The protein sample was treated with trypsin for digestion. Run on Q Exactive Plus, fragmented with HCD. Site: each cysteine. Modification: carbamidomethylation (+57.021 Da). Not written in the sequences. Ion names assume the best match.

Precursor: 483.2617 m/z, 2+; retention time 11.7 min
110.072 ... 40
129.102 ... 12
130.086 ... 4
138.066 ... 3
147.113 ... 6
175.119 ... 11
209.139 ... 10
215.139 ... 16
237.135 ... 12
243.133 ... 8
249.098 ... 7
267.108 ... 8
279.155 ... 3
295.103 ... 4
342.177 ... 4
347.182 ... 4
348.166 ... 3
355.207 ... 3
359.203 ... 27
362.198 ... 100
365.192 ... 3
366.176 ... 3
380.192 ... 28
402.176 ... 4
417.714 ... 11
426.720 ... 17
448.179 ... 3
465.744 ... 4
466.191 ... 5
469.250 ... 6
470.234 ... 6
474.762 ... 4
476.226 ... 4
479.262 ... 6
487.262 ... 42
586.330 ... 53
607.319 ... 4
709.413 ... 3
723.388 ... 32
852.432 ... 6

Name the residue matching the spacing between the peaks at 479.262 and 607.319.
gap=128.057; residue=glutamine (Q); residue mass=128.059

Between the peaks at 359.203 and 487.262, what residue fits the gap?
Gap: 128.059 | Match: glutamine (Q) | Residue mass: 128.059

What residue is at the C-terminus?
Arginine, symbol R.

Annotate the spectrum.
y1 +R (175.119), y3 +PS (359.203), y4 +Q (487.262), y5 +V (586.330), y6 +H (723.388), y6++ (362.198), y7 +E (852.432), y7++ (426.720), b2 +IE (243.133), b3 +H (380.192), b4 +V (479.262), b5 +Q (607.319), y3-NH3 (342.177), y4-H2O (469.250), y4-NH3 (470.234), y7-H2O++ (417.714), a2 (215.139), HV-CO internal (209.139), HV internal (237.135), EH-H2O internal (249.098), EH internal (267.108), EHV-H2O internal (348.166), HVQ internal (365.192), EHV internal (366.176), immonium H (110.072)

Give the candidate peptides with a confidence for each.
  IEHVQPSR (prob. 0.99)

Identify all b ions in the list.
b2, b3, b4 and b5.

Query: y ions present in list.
y1, y3, y4, y5, y6 and y7.

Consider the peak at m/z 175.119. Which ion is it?
m/z 175.119 is due to y1, that is, the last residue (R), charge 1+.